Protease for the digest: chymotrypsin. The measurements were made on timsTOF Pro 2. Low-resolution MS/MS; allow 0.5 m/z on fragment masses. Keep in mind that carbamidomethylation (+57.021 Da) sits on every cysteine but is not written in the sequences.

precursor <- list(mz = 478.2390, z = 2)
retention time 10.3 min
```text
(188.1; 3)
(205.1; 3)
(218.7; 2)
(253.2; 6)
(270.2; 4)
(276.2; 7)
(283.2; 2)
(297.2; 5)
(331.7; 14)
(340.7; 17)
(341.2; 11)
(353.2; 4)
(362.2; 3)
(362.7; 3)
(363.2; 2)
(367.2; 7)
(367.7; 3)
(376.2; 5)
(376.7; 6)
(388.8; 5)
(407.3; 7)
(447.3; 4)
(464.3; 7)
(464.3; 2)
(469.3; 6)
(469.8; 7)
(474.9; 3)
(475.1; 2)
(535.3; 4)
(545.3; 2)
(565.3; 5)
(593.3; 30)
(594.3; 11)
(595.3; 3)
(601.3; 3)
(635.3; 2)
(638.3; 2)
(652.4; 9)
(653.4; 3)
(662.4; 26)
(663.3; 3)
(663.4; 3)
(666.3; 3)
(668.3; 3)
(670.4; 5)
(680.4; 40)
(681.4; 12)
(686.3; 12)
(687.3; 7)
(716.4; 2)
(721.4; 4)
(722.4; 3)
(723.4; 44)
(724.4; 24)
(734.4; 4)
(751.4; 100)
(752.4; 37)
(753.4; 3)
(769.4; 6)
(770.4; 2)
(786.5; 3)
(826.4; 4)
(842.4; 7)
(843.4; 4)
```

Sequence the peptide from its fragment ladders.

The precursor is at m/z 478.2390, its charge is 2+, and its neutral mass is 954.463 Da.

With water plus a proton (19.018) as the starting point, the y ladder from the C-terminus reads:
y1 205.1: +186.1 = W
y2 276.2: +71.1 = A
y3 363.2: +87.0 = S
y 686.3: +323.1 = possibly C(+57.02) + Y, or H + W (order not shown)
y 842.4: +156.1 = R
From the end of the y ladder to the whole peptide (MH+): 113.1 = L/I

In the b series, reading runs from the N-terminus and begins at a proton (1.007):
b2 270.2: +269.2 = possibly L/I + R (order not shown)
b3 407.3: +137.1 = H
b4 464.3: +57.0 = G
b5 593.3: +129.0 = E
b6 680.4: +87.1 = S
b7 751.4: +71.0 = A
The gap from the last b ion to the whole peptide (MH+, less water) is 186.1, which corresponds to W

With a calculated mass of 954.467 Da, IRHGESAW is the matched peptide. Caveat: nothing in these steps tells L from I.

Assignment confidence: secure
Annotation: 751.4 is b7; 723.4 is a7; 680.4 is b6; 752.4 is b7 iso1; 593.3 is b5; 662.4 is b6-H2O; 340.7 is b6++; 331.7 is b6-H2O++; 686.3 is y6; 681.4 is b6 iso1; 594.3 is b5 iso1; 652.4 is a6; 464.3 is b4; 407.3 is b3; 276.2 is y2; 842.4 is y7; 687.3 is y6 iso1; 253.2 is b2-NH3; 565.3 is a5; 843.4 is y7 iso1; 447.3 is b4-NH3; 734.4 is b7-NH3; 270.2 is b2; 205.1 is y1; 668.3 is y6-H2O; 363.2 is y3